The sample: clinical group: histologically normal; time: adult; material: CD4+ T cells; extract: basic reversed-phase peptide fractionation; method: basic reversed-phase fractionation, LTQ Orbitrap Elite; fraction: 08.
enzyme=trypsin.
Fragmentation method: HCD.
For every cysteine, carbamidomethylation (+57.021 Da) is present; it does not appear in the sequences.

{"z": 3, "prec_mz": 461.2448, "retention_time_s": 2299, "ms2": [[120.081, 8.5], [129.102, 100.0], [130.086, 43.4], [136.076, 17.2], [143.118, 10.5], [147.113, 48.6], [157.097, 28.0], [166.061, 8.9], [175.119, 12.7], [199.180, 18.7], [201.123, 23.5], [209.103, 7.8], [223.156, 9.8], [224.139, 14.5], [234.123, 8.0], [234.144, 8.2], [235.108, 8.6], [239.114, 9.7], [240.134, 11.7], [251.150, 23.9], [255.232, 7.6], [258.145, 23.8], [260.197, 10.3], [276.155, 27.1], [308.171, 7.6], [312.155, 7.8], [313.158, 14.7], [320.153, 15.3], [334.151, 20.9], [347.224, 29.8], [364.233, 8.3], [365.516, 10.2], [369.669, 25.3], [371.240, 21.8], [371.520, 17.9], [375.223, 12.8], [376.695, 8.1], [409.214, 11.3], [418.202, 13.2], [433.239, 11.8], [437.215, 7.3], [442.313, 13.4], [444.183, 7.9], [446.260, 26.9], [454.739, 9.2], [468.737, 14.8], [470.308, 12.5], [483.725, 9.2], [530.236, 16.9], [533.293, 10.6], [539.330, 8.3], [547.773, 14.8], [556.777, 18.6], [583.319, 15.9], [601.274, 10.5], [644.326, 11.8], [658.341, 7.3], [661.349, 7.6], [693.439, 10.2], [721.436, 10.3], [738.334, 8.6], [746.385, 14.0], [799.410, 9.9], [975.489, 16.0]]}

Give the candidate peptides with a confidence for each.
(+43.01)-LLHTQYHAVEK - 99%

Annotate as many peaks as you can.
147.113 (y1), 276.155 (y2), 375.223 (y3), 446.260 (y4), 583.319 (y5), 746.385 (y6), 975.489 (y8), 556.777 (y9^2), 371.520 (y9^3), 409.214 (y10^3), 157.097 (b1), 799.410 (b6), 468.737 (b7^2), 130.086 (y1-NH3), 258.145 (y2-H2O), 547.773 (y9-H2O^2), 129.102 (a1), 209.103 (internal HA), 223.156 (internal LH-CO), 239.114 (internal HT), 251.150 (internal LH), 308.171 (internal HAV), 437.215 (internal HAVE), 530.236 (internal HTQY), 136.076 (imm(Y))